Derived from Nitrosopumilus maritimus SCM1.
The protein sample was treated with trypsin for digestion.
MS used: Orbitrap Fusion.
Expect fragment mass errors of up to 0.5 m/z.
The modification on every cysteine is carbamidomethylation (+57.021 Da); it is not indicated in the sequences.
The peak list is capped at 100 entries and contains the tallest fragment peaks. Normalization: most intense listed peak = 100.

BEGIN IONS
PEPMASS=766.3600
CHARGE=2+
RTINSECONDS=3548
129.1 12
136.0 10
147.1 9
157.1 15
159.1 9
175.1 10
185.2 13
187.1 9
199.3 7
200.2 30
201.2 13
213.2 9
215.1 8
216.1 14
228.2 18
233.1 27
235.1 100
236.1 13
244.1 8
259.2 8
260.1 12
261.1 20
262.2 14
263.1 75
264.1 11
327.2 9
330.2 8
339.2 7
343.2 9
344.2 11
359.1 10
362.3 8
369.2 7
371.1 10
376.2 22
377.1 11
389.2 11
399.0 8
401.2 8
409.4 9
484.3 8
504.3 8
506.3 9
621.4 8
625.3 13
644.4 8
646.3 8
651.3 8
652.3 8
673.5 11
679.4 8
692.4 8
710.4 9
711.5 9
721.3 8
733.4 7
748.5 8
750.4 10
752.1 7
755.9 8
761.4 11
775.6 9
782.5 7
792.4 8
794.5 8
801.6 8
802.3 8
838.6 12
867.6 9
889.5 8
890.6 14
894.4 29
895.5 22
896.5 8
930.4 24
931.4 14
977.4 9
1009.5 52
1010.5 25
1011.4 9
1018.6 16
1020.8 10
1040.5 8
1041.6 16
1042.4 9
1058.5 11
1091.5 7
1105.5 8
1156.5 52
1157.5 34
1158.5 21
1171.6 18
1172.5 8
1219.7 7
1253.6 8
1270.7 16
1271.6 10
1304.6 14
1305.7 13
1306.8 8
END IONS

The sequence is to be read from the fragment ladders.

The precursor ion (m/z 766.3600, charge 2+) has a neutral mass of 1530.705 Da.

From a start of water plus a proton (19.018), the y ions read from the C-terminal end:
y1 147.1: +128.1 = K/Q
y2 260.1: +113.0 = L/I
y3 389.2: +129.1 = E
y4 504.3: +115.1 = D
y5 651.3: +147.0 = F
y7 894.4: +243.1 = perhaps D + K/Q, or E + N, or G + W, or R + S (order unknown)
y8 1009.5: +115.1 = D
y9 1156.5: +147.0 = F
Subtract the last y ion from the whole peptide (MH+): 375.2 = a gap (residues unknown)

b fragments, read from the N-terminus, starting with one proton (1.007):
b2 263.1: +262.1 = perhaps D + F, or D + M(+15.99), or M + M, or V + Y (order unknown)
b3 376.2: +113.1 = L/I

Together the steps give <262.1>LFD<243.1>FDEL(K/Q), with each open stretch written as its mass. L is written for L/I.

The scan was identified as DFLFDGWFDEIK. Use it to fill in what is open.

Gap 262.1 -> DF (262.095)
Gap 243.1 -> GW (243.101)
Whole peptide: calculated 1530.703 Da, measured 1530.705.

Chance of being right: 0.99
Identified fragments:
ion	m/z
a2+	235.1
b2+	263.1
y9+	1156.5
y8+	1009.5
y9+ isotope	1157.5
y7+	894.4
y8+ isotope	1010.5
b3+	376.2
y2+	260.1
y1-H2O+	129.1
y3+	389.2
immonium W	159.1
y1+	147.1
y4+	504.3
y5+	651.3
b5-NH3+	621.4